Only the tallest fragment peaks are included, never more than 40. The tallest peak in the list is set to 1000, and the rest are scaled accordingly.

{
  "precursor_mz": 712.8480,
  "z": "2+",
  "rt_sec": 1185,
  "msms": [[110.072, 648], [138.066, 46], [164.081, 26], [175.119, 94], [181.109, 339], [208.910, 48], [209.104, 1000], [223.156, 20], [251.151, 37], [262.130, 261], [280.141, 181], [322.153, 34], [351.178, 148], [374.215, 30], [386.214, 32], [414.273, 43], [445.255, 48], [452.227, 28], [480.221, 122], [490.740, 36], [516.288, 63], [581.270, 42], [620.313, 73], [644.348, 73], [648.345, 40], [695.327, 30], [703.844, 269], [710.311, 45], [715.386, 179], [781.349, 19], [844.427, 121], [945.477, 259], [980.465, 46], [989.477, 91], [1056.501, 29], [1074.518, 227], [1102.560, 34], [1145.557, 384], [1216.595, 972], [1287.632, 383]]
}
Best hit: HAAAETEAQAAAQR
Certainty: 0.99
PTMs: none
Theoretical neutral mass: 1423.6804 Da
Mass error: +0.7 ppm
Bond coverage: 12 of 13
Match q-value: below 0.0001
Order taken from the database: A12-Q13
Peak labels: 110.072 is imm. H, 175.119 is y1, 181.109 is a2, 209.104 is b2, 262.130 is b3-H2O, 280.141 is b3, 351.178 is b4, 374.215 is y3, 445.255 is y4, 452.227 is a5, 480.221 is b5, 516.288 is y5, 581.270 is b6, 644.348 is y6, 703.844 is p-H2O++, 710.311 is b7, 715.386 is y7, 781.349 is b8, 844.427 is y8, 945.477 is y9, 1056.501 is y10-H2O, 1074.518 is y10, 1145.557 is y11, 1216.595 is y12, 1287.632 is y13

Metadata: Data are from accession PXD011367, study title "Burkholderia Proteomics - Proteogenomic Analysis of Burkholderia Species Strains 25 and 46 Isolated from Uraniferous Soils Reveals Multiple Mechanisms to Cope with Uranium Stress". In terms of species, the sample is from Burkholderia sp. H5.7(2011). Recorded for this sample: strain: SRS-46; genome: SAMN08567954; material: cells; treatment: untreated (no uranium); dose: 0 µM uranium; time: 1 day; medium: 4 M medium with 0.04% yeast extract. Digest: trypsin. Acquired on Q Exactive.